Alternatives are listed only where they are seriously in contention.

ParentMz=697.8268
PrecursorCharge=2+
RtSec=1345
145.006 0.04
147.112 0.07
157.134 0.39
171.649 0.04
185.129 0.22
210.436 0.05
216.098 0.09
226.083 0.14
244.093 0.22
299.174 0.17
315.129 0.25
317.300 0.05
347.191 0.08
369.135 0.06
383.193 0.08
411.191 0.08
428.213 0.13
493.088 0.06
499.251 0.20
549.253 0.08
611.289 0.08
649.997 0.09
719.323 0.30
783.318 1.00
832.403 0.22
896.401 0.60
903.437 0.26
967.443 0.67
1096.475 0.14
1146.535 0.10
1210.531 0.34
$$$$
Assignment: ALNEALSM[Oxidation]SDAEK
P(correct): 99%
Modified residues: oxidation on M8
Molecular formula: C56H95N15O24S
Mass error: -0.3 ppm
Share of listed intensity explained: 91%
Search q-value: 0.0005
From protein: Probable alpha,alpha-trehalose-phosphate synthase [UDP-forming] 7 (TPS7, Q9LMI0)
Peptide ends: one end was not made by the enzyme
Residues the ladder does not order: A1-L2, S7-M8, S9-D10, A11-E12
Assignments: 147.112: y_1, 157.134: a_2, 185.129: b_2, 216.098: internal-NE-CO, 226.083: internal-NE-H2O, 244.093: internal-NE, 299.174: b_3, 315.129: internal-NEA, 347.191: y_3, 411.191: b_4-NH3, 428.213: b_4, 499.251: b_5, 549.253: y_5, 719.323: y_7-CH4SO, 783.318: y_7, 832.403: y_8-CH4SO, 896.401: y_8, 903.437: y_9-CH4SO, 967.443: y_9, 1096.475: y_10, 1146.535: y_11-CH4SO, 1210.531: y_11

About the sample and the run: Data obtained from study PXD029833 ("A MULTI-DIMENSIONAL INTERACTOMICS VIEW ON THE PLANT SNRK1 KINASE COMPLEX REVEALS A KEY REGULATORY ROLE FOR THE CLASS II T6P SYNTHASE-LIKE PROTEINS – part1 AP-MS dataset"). The sample is from Arabidopsis thaliana. Protein cleavage by trypsin.